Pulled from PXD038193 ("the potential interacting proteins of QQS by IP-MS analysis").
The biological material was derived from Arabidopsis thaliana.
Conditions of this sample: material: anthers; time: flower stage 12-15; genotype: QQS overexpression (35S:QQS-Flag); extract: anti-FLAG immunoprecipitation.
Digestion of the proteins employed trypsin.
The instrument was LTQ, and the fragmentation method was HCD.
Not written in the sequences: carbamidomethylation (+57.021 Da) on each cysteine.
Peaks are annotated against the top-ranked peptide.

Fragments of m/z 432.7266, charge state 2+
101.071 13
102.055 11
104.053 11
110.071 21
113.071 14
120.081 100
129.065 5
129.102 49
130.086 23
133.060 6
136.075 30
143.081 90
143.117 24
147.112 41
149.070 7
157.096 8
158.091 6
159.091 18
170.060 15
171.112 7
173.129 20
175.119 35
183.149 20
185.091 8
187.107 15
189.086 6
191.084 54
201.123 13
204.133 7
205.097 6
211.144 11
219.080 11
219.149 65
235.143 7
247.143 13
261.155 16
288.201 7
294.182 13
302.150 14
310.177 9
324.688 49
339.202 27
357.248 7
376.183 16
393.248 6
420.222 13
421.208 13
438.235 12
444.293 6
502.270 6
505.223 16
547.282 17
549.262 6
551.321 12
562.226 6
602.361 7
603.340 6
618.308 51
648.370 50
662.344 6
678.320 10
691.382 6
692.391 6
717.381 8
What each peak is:
102.055	Imm-E
120.081	Imm-F
129.102	y1-18
130.086	y1-17
147.112	y1
187.107	y2-17
204.133	y2
219.149	a2
247.143	b2
261.155	y3
376.183	y4
505.223	y5
618.308	y6
717.381	y7
Ranking: {"FVIEDGGK": "99%"}
Modifications: none | Monoisotopic mass: 863.4389 Da | Mass error: -0.3 ppm | Share of listed intensity explained: 36% | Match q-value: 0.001 | Measured neutral mass: 863.439 Da | Stretches of unproven order: none